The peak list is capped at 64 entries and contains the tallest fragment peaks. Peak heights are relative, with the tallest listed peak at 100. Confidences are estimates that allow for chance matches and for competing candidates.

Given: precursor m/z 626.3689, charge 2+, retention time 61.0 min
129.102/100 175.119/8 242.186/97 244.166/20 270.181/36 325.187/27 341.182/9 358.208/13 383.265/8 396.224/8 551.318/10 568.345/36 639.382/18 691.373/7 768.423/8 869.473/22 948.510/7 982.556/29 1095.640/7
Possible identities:
- (carb)-ILLTEAPLNPK - 0.99
Modifications: carbamylation on the N-terminus; Observed mass: 1250.723 Da; Residues whose order the peaks leave open: P7-L8, P10-K11
Interpreted peaks:
129.102/100 [a_1] 175.119/8 [?] 242.186/97 [a_2] 244.166/20 [y_2] 270.181/36 [b_2] 325.187/27 [internal PLN] 341.182/9 [y_3-NH3] 358.208/13 [y_3] 383.265/8 [b_3] 396.224/8 [internal APLN] 551.318/10 [y_5-NH3] 568.345/36 [y_5] 639.382/18 [y_6] 691.373/7 [?] 768.423/8 [y_7] 869.473/22 [y_8] 948.510/7 [?] 982.556/29 [y_9] 1095.640/7 [y_10]

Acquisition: Sampled organism(s): Homo sapiens. Tandem mass spectra were obtained by HCD.